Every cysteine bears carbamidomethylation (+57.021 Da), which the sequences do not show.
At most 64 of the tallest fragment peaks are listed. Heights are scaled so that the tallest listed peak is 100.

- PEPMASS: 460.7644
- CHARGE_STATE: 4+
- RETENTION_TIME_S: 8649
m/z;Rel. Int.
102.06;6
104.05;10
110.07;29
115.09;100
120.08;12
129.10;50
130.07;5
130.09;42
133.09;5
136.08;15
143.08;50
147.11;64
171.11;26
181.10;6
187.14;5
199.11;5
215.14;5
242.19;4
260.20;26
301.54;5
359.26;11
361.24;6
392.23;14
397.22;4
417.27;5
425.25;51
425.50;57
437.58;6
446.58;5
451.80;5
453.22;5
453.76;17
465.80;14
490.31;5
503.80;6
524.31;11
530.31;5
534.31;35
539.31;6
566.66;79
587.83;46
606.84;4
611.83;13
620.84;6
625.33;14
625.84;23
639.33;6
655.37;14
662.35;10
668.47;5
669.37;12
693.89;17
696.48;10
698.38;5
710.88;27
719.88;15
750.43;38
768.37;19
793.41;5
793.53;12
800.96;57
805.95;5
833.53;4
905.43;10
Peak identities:
147.11,y1 +K
260.20,y2 +L
361.24,y3 +T
524.31,y4 +Y
639.33,y5 +D
768.37,y6 +E
905.43,y7 +H
453.22,y7++
693.89,y11++
750.43,y12++ +L
800.96,y13++ +T
534.31,y13+++
566.66,y14+++ +P
425.25,y14++++
143.08,b2 +AA
129.10,y1-H2O
130.09,y1-NH3
242.19,y2-H2O
115.09,a2
171.11,int(PT-CO)
181.10,int(PT-H2O)
187.14,int(TL-CO)
199.11,int(PT)
215.14,int(TL)
102.06,E immonium
110.07,H immonium
136.08,Y immonium
425.50,y14++++ iso1
Peptide matches:
1. AAPTLLRLVHEDYTLK | near certain
Modifications: none; Error: +1.7 ppm; Matched intensity: 69%; Bonds covered: 11 of 15; Protein: 7-alpha-hydroxycholest-4-en-3-one 12-alpha-hydroxylase (CYP8B1, Q9UNU6); Precursor neutral mass: 1839.028 Da; Residues whose order the peaks leave open: L6-V9

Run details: Sampled organism(s): Homo sapiens. The sample: method: Q Exactive, LC-MS/MS. Digestion protease: trypsin. The method of fragmentation was HCD.